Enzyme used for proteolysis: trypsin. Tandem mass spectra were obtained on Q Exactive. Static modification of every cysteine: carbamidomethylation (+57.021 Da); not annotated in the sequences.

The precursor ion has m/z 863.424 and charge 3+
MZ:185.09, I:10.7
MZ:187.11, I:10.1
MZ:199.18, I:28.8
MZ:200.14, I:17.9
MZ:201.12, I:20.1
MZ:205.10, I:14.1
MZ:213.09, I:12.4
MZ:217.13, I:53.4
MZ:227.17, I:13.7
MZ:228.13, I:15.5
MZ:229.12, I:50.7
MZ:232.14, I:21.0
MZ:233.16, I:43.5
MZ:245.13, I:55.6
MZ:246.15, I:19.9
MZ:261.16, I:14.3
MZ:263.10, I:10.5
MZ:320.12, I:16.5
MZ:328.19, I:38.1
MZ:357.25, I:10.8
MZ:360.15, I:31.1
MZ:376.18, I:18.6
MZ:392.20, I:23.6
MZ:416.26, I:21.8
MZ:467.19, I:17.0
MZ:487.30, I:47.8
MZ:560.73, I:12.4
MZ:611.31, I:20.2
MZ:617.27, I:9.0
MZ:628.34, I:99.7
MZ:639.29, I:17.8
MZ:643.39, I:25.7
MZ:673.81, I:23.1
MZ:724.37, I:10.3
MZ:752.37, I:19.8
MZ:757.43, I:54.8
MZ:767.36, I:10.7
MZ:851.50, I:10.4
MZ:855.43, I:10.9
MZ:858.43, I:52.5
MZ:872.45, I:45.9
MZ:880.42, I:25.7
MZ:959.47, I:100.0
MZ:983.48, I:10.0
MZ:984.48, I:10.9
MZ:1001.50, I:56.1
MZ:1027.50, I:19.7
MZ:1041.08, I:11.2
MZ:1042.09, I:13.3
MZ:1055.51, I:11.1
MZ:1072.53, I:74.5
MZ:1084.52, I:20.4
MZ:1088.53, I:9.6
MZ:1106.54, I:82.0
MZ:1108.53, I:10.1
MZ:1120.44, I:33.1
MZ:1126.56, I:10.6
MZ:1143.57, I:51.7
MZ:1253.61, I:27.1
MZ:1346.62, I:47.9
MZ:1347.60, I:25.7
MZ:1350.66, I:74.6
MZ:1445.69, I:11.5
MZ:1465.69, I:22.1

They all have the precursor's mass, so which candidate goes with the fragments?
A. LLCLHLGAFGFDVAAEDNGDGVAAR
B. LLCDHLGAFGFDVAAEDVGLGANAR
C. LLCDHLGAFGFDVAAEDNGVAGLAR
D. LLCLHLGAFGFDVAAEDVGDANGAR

The peptide is LLCDHLGAFGFDVAAEDNGVAGLAR (C). The number of matched b and y ions is 3 for A, 15 for B, 18 for C and 2 for D.

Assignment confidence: 99%
Assignments: 199.18 [a2]; 227.17 [b2]; 228.13 [GVA internal]; 246.15 [y2]; 320.12 [GFD internal]; 416.26 [y4]; 467.19 [FGFD internal]; 487.30 [y5]; 639.29 [b5]; 643.39 [y7]; 673.81 [b12^2]; 724.37 [a6]; 752.37 [b6]; 757.43 [y8]; 855.43 [y9-NH3]; 872.45 [y9]; 880.42 [b8]; 983.48 [y10-H2O]; 984.48 [y10-NH3]; 1001.50 [y10]; 1027.50 [b9]; 1055.51 [y11-NH3]; 1072.53 [y11]; 1084.52 [b10]; 1143.57 [y12]; 1346.62 [b12]; 1445.69 [b13]